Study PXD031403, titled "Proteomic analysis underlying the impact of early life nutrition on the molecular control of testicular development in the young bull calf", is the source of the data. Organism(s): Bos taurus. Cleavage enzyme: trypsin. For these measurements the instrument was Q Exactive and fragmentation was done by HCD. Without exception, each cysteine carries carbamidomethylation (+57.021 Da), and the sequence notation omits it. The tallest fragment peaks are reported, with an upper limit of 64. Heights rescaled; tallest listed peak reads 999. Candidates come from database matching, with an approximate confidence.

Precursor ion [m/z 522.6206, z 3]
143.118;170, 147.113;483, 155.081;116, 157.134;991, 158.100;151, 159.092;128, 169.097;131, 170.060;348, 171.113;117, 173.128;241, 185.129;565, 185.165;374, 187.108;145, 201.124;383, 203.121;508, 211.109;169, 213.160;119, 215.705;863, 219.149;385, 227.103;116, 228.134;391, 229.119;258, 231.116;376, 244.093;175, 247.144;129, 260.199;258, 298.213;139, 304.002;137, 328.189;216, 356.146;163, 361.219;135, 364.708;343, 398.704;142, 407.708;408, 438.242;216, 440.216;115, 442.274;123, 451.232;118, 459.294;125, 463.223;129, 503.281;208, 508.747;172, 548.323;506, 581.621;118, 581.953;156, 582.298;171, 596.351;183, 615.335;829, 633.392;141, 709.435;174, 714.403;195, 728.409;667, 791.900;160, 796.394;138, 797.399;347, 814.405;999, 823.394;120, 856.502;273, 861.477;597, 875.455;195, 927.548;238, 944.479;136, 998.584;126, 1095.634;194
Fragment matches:
y1 +K	147.113
y4 +AIQ	459.294
y5 +H	596.351
y6 +I	709.435
y7 +F	856.502
y8 +A	927.548
y9 +A	998.584
y10 +P	1095.634
y10 2+	548.323
b2 +VQ	228.134
y4-NH3	442.274
b2-NH3	211.109
Proposed sequence: VQENPAAFIHAIQK (confidence 99%)
Mods: none
Chemical formula: C71H112N20O20
Calculated mass: 1564.8362 Da
Precursor mass error: +2.4 ppm
Matched intensity: 17%
Bond coverage: 9 of 13
From protein: Piwi like RNA-mediated silencing 4 (PIWIL4, A0AAA9SK90)
Position in protein: 567-580
Protein's organism: Bos taurus
Neutral mass: 1564.840 Da
Residues whose order the peaks leave open: V1-Q2, E3-N4, A11-Q13